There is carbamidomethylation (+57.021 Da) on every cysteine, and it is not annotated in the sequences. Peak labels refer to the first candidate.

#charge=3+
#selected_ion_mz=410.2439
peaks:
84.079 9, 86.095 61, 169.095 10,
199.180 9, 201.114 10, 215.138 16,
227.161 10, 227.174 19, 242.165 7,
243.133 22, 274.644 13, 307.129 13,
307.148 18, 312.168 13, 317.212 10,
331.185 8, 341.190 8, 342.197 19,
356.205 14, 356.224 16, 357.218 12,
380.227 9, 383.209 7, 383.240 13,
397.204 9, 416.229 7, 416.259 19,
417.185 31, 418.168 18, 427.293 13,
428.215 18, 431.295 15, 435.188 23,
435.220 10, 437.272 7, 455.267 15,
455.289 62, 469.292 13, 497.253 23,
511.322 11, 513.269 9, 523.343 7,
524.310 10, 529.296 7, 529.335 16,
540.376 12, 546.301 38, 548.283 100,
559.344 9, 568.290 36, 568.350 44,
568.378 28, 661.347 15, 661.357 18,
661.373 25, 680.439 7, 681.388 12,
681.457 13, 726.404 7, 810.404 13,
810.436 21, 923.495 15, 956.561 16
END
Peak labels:
| m/z | ion |
|---|---|
| 548.283 | y4 |
| 455.289 | b4 |
| 86.095 | Imm-L/I |
| 568.378 | b5 |
| 661.373 | y5 |
| 227.174 | b2 |
| 307.148 | y2 |
| 418.168 | y3-NH3 |
| 356.224 | b3 |
| 681.457 | b6 |
| 274.644 | y4++ |
| 427.293 | a4 |
| 540.376 | a5 |
| 199.180 | a2 |
| 331.185 | y5++ |
| 437.272 | y7++ |
Match: LLEVIILQCK
Chance of being right: 0.98
Modifications: only the fixed ones
Molecular formula: C56H101N13O15S
Share of listed intensity explained: 38%
Bond coverage: 6 of 9
Observed mass: 1227.710 Da

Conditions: Organism of origin: Homo sapiens. The protease here was trypsin. The mass spectrometer was TripleTOF 5600.